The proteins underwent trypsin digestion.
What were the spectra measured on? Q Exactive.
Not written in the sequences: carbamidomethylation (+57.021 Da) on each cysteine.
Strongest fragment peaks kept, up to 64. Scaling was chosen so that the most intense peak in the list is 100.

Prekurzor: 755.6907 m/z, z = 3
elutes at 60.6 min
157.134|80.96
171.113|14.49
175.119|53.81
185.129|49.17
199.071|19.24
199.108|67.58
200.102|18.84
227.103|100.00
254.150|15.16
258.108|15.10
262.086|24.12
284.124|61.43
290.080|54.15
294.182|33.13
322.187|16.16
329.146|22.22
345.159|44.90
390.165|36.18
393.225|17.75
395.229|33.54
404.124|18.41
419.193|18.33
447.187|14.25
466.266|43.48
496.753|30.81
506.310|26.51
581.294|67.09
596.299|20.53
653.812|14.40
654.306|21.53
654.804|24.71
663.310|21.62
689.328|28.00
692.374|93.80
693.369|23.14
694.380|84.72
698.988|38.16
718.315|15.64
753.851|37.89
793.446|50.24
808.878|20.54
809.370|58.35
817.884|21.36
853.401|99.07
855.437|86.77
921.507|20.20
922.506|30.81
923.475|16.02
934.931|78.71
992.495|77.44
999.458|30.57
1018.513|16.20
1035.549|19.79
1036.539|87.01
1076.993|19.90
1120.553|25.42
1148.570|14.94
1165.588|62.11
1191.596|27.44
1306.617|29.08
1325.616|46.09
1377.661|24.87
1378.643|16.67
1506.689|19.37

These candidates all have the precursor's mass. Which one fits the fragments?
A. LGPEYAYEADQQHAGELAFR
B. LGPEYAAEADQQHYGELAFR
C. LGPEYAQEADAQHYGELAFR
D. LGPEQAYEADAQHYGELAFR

C, which is LGPEYAQEADAQHYGELAFR.

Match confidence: confident, 99%
Marked peaks:
171.113	b2
175.119	y1
258.108	internal ADA
284.124	internal GPE
322.187	y2
329.146	internal AQE
390.165	internal PEY
393.225	y3
447.187	internal GPEY
496.753	y8(2+)
506.310	y4
596.299	y10(2+)
653.812	y11(2+)
689.328	y12(2+)
692.374	y6
698.988	y18(3+)
753.851	y13(2+)
808.878	y14-18(2+)
809.370	y14-17(2+)
817.884	y14(2+)
853.401	y15(2+)
855.437	y7
934.931	y16(2+)
992.495	y8
999.458	y17(2+)
1120.553	y9
1191.596	y10
1306.617	y11
1377.661	y12
1506.689	y13